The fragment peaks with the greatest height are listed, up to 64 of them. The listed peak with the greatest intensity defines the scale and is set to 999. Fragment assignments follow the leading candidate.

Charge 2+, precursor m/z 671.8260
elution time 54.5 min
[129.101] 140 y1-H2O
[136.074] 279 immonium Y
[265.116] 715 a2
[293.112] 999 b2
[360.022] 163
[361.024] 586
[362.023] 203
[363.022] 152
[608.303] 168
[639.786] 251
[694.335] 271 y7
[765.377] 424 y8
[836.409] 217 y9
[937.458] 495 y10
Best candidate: YEITAANSSGTTK [strong, 90%]
Error: -2.8 ppm
Explained intensity: 70%
Cleavages seen: 5 of 12
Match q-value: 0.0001
Precursor neutral mass: 1341.637 Da

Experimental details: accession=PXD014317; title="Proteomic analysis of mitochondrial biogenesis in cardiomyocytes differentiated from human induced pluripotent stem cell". Species listed for the study: Homo sapiens and Mus musculus. The sample: material: iPSC-derived cardiomyocytes; time: day 115 of differentiation; extract: mitochondria-enriched protein extract. Digestion enzyme: trypsin. Instrument: Q Exactive.